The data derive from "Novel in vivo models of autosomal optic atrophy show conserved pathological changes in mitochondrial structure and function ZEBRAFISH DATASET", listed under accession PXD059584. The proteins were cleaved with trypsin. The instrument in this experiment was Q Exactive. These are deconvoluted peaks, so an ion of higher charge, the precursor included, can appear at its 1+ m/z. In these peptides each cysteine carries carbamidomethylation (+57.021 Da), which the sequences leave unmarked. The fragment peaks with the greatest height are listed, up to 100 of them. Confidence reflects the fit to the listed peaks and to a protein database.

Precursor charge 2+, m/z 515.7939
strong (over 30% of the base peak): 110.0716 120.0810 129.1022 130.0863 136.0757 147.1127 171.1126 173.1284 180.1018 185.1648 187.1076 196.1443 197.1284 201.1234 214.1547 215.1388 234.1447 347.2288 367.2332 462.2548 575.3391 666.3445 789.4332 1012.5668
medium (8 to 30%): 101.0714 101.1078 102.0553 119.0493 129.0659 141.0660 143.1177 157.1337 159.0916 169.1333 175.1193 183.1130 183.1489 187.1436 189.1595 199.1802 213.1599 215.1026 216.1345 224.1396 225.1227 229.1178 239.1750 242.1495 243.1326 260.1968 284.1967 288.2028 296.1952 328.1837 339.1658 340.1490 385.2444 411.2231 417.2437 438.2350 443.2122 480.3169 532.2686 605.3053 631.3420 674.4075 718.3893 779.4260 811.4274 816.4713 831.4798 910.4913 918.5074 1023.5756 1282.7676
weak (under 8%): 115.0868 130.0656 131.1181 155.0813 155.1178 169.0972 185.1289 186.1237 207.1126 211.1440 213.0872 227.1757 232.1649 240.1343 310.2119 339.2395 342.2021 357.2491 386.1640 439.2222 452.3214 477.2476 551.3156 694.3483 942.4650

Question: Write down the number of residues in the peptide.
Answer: The peptide has 9 residues.

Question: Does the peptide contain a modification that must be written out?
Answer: None to report.

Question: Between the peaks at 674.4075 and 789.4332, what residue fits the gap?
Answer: A difference of 115.0257 is observed; it matches aspartate (D), residue mass 115.0269.

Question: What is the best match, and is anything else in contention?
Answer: QLDVLDLSK [0.99]

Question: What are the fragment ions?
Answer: 147.1127 [y1] | 129.1022 [y1-H2O] | 575.3391 [y5] | 234.1447 [y2] | 130.0863 [y1-NH3] | 789.4332 [y7] | 666.3445 [b6-H2O] | 214.1547 [a2] | 462.2548 [y4] | 347.2288 [y3] | 225.1227 [b2-NH3] | 340.1490 [b3-NH3] | 674.4075 [y6] | 101.0714 [a1] | 443.2122 [internal DVLD] | 339.1658 [b3-H2O] | 224.1396 [b2-H2O] | 216.1345 [y2-H2O] | 438.2350 [b4-H2O] | 328.1837 [internal LDV] | 242.1495 [b2] | 101.1078 [K immonium] | 779.4260 [b7-H2O] | 551.3156 [b5-H2O] | 439.2222 [b4-NH3] | 342.2021 [internal LDL]